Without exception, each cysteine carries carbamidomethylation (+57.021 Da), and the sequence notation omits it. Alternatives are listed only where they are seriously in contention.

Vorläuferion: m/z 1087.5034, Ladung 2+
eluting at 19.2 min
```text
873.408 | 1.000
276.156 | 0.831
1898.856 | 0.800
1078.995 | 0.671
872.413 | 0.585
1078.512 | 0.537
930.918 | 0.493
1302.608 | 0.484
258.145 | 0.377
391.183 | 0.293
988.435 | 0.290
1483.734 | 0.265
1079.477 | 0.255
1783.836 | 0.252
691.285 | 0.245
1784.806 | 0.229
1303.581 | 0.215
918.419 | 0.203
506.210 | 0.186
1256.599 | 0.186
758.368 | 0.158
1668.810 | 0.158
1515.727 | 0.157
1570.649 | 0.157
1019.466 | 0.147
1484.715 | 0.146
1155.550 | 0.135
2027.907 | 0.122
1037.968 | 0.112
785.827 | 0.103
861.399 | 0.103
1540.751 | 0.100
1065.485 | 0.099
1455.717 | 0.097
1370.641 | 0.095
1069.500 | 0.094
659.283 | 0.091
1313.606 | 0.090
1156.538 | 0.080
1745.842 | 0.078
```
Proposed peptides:
1. VVDDTEGRPWTGGLGQDDEK (prob. 0.99)
PTMs: none | Matched intensity: 86% | Backbone bonds with an ion: 16 of 19 | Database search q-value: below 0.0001 | Residues the ladder does not order: T5-E6, G7-R8, P9-W10
What each peak is: {"y16++": 873.408, "y2": 276.156, "b18": 1898.856, "parent-NH3++": 1078.995, "b8": 872.413, "parent-H2O++": 1078.512, "y17++": 930.918, "y12": 1302.608, "y2-H2O": 258.145, "y3": 391.183, "y18++": 988.435, "b14": 1483.734, "b17": 1783.836, "y6": 691.285, "y9": 918.419, "y4": 506.210, "b11": 1256.599, "y14++": 758.368, "b16": 1668.810, "y14": 1515.727, "y10": 1019.466, "b10": 1155.550, "b19": 2027.907, "y19++": 1037.968, "y8": 861.399, "b15": 1540.751, "b13": 1370.641, "b6": 659.283, "b12": 1313.606, "y16": 1745.842}

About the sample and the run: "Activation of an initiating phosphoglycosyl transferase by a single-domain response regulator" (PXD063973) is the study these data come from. Taxon: Myxococcus xanthus DK 1622. Recorded for this sample: strain: DK1622 background; material: cells. Protease for the digest: trypsin. Acquired on Orbitrap Exploris 480 with HCD.